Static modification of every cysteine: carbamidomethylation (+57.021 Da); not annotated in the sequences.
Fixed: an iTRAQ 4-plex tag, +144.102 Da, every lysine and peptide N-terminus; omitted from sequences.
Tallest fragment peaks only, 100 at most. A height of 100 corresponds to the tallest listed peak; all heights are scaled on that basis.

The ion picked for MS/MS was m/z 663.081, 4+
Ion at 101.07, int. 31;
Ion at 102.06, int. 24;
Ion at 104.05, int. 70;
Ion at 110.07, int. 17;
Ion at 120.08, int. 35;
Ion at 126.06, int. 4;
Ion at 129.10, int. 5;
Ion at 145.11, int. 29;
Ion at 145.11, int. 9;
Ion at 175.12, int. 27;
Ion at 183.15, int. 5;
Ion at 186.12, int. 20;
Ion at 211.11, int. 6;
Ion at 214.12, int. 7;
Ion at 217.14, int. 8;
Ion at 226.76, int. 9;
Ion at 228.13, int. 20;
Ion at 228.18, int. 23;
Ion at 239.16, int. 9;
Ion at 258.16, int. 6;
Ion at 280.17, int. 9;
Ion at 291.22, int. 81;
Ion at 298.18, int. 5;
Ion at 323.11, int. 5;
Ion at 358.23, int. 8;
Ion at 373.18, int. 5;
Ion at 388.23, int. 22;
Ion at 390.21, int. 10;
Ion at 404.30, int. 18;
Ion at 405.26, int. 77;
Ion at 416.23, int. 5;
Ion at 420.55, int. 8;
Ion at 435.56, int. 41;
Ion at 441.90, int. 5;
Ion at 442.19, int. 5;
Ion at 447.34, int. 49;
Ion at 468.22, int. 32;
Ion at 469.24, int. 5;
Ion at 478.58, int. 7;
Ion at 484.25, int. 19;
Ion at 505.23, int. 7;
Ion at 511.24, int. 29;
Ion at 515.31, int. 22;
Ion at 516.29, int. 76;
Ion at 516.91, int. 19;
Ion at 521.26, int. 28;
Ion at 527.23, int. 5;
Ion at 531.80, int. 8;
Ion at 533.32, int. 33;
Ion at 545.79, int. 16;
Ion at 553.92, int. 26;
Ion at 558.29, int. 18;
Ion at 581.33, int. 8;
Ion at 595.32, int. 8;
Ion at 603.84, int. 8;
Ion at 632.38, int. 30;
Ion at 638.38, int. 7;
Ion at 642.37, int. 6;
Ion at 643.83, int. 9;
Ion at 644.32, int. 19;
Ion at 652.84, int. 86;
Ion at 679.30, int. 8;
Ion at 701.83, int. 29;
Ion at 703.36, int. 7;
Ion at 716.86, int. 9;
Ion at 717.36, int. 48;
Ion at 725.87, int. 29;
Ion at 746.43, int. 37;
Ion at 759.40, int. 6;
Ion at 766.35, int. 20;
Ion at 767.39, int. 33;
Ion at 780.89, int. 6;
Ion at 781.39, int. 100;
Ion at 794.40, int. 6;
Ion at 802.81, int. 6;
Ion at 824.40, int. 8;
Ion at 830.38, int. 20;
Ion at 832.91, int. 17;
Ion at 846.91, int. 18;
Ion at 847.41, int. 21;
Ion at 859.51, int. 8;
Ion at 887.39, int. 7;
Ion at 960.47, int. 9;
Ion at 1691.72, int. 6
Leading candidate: GRMS(ph)MKEVDEQMLNVQNK - firm
PTMs: phosphorylation on S4 | Explained intensity: 63% | Bonds covered: 10 of 17 | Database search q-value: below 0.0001 | Measured neutral mass: 2648.295 Da | Residues whose order the peaks leave open: G1-R2, M3-D9
Fragment matches:
  101.07 Q immonium
  102.06 E immonium
  104.05 M immonium
  145.11 cleaved tag
  186.12 int NV-CO
  214.12 int NV
  228.13 int LN
  291.22 y1
  358.23 b2
  388.23 y2-NH3
  405.26 y2
  468.22 b9³⁺
  511.24 b10³⁺
  515.31 y3-H2O
  516.29 y3-NH3
  533.32 y3
  545.79 b7-H3PO4²⁺
  553.92 b11³⁺
  558.29 b4-H3PO4
  595.32 b8-H3PO4²⁺
  632.38 y4
  652.84 b9-H3PO4²⁺
  701.83 b9²⁺
  717.36 b10-H3PO4²⁺
  746.43 y5
  766.35 b10²⁺
  781.39 b11-H3PO4²⁺
  830.38 b11²⁺
  846.91 b12-H3PO4²⁺
  847.41 b12-H3PO4²⁺ isotope
  859.51 y6
  887.39 b12-NH3²⁺
  960.47 b14-H3PO4²⁺

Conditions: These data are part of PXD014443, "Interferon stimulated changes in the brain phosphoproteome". organism=Mus musculus. Sample details: material: primary astrocytes; extract: singly phosphorylated peptides; fraction: 2. Protein digestion was performed with trypsin. Instrument used: Q Exactive.